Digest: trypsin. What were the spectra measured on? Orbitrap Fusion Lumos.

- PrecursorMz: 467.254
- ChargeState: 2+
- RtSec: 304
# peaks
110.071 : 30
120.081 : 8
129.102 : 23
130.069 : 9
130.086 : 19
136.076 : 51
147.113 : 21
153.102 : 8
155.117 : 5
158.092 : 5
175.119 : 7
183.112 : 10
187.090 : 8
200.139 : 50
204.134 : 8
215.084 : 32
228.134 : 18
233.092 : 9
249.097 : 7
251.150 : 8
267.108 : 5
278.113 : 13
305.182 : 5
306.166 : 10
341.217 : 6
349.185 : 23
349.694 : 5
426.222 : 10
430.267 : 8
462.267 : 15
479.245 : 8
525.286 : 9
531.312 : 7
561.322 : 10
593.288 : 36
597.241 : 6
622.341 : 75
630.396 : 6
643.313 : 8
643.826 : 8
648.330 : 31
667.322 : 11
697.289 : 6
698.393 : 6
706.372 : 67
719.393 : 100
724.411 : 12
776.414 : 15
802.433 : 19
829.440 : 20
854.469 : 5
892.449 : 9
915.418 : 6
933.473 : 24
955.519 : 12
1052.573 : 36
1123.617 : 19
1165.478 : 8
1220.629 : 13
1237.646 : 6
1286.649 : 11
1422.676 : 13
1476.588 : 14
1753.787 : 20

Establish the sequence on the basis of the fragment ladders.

The precursor at m/z 467.254 with charge 2+ has a neutral mass of 932.493 Da.

y series, reading in from the C-terminus, initial value water plus a proton (19.018):
y1 147.113: +128.095 = K
y2 204.134: +57.021 = G
y3 305.182: +101.048 = T
y5 479.245: +174.063 = a gap consistent with S + S
y6 593.288: +114.043 = N
y7 706.372: +113.084 = L/I
Spacing between the final y ion and MH+: 227.13 = a mass that would fit A + R, or L/I + N, or Q + V

Series: b; read from: N-terminus; start: a proton (1.007):
b2 228.134: +227.127 = a mass that would fit A + R, or L/I + N, or Q + V
b3 341.217: +113.083 = L/I

The steps fix <227.127>LN<174.063>TGK, where a mass stands for residues that they leave open. L stands for leucine or isoleucine, which have the same mass.

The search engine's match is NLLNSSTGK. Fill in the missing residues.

The gap of 227.127 is NL, calculated 227.127.
The gap of 174.063 is SS, calculated 174.064.
Peptide mass: 932.493 Da (calculated).

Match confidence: 0.99
Annotation: 129.102 y_1-H2O, 130.086 y_1-NH3, 147.113 y_1, 200.139 a_2, 204.134 y_2, 228.134 b_2, 305.182 y_3, 341.217 b_3, 479.245 y_5, 593.288 y_6, 706.372 y_7, 802.433 y_8-NH3